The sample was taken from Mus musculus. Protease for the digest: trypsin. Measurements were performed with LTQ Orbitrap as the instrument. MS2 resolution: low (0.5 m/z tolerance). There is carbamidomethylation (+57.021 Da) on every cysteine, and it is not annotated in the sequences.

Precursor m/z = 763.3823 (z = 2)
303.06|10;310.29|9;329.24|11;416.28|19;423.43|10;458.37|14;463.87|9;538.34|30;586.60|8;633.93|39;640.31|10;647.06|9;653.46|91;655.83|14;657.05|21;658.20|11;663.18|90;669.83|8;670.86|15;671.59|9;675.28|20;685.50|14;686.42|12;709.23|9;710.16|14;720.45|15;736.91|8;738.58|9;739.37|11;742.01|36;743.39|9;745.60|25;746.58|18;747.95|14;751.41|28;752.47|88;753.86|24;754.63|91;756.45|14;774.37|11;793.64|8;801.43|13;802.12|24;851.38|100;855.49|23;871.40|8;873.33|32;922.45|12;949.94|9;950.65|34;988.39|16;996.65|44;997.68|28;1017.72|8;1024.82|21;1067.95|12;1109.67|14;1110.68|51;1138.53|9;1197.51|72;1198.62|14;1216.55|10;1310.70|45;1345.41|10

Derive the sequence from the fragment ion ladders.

The neutral mass of the precursor (m/z 763.3823, 2+) is 1524.750 Da.

y ions in order from the C-terminus, measured from water plus a proton (19.018):
y2 310.29: +291.27 = perhaps C(+57.02) + M, or K/Q + Y (order unknown)
y3 423.43: +113.14 = L/I
y4 538.34: +114.91 = D
y5 653.46: +115.12 = D
y6 752.47: +99.01 = V
y7 851.38: +98.91 = V
y8 950.65: +99.27 = V
y9 1110.68: +160.03 = C(+57.02)
y10 1197.51: +86.83 = S
y11 1310.70: +113.19 = L/I
Step from the final y ion to the whole peptide (MH+): 215.06 = perhaps K/Q + S, or N + T (order unknown)

b series, reading in from the N-terminus, initial value a proton (1.007):
b? 329.24: +328.23 = an unread stretch
b? 416.28: +87.04 = S
b? 675.28: +259.00 = perhaps C(+57.02) + V, or K/Q + M (order unknown)
b? 774.37: +99.09 = V
b? 873.33: +98.96 = V
b? 988.39: +115.06 = D
b? 1216.55: +228.16 = perhaps D + L/I, or E + V, or M + P, or N + N (order unknown)
From the last b ion to the whole peptide (MH+ - H2O): 291.20 = perhaps C(+57.02) + M, or K/Q + Y (order unknown)

So far the sequence reads [215.06 Da]LSCVVVDDL[291.27 Da], with masses in place of the unread parts. Leu and Ile weigh the same, so both are written L.

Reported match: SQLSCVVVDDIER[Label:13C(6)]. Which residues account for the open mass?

215.06 = SQ (calculated 215.091)
291.27 = ER[Label:13C(6)] (calculated 291.164)
The peptide's calculated mass is 1524.755 Da.

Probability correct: 99%
Labelled peaks: y2 310.29 | b3 329.24 | b4 416.28 | y3 423.43 | y4 538.34 | y5 653.46 | b6 675.28 | y6 752.47 | precursor-H2O²⁺ 754.63 | b7-H2O 756.45 | b7 774.37 | y7 851.38 | b8-H2O 855.49 | b8 873.33 | y8 950.65 | b9 988.39 | y9 1110.68 | y10 1197.51 | b11 1216.55 | y11 1310.70